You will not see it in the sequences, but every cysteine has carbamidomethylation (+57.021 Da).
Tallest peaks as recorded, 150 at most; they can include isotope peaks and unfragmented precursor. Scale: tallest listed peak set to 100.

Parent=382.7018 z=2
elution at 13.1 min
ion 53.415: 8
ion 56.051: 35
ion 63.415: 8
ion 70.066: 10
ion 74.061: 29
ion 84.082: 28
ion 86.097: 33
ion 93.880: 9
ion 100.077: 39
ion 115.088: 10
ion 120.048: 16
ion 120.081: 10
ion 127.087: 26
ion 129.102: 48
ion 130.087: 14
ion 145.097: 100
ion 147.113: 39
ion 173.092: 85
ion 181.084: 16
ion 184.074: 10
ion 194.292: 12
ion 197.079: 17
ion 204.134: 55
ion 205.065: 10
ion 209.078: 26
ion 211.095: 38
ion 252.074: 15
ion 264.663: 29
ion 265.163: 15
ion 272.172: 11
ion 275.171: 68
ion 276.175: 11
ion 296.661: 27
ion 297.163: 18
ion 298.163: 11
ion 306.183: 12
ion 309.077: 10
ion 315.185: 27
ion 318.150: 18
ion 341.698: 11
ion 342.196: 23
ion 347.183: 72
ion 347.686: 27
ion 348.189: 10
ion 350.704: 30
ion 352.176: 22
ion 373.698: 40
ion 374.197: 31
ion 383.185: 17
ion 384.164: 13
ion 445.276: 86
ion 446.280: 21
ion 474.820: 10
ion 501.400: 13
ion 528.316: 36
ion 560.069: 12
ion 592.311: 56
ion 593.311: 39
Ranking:
- ATM[Oxidation]GLAGK (99%)
Elemental formula: C31H57N9O11S; Theoretical neutral mass: 763.3898 Da; Bond coverage: 6 of 7; Protein: Alpha-1,3/1,6-mannosyltransferase ALG2 (Alg2, Q9DBE8); Taxon: Mus musculus
Labelled peaks: 147.113: y1; 204.134: y2; 275.171: y3; 445.276: y5; 592.311: y6; 296.661: y6++; 347.183: y7++; 173.092: b2; 129.102: y1-H2O; 130.087: y1-NH3; 528.316: y6-CH4SO; 264.663: y6-CH4SO++; 315.185: y7-CH4SO++; 145.097: a2; 350.704: prec-CH4SO++; 373.698: prec-H2O++; 205.065: int M[Oxidation]G; 318.150: int M[Oxidation]GL; 74.061: immonium T; 84.082: immonium K-NH3; 86.097: immonium L/I; 265.163: y6-CH4SO++ isotope; 276.175: y3 isotope; 297.163: y6++ isotope; 347.686: y7++ isotope; 348.189: y7++ 2nd isotope; 374.197: prec-H2O++ isotope; 446.280: y5 isotope; 593.311: y6 isotope

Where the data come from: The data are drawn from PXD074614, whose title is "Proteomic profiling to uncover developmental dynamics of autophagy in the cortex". Species sampled: Mus musculus. Cortical synaptosomes by differential centrifugation, SDS lysis, FASP trypsin digestion, C18 StageTip desalting; nanoLC C18 100 min gradient on Q Exactive, data-dependent top-10 MS/MS, label-free, technical triplicates. Sample details: material: cortical synaptosomes; genotype: wild type; time: postnatal day 5. The peptides result from digestion with trypsin. Acquisition was done on Q Exactive.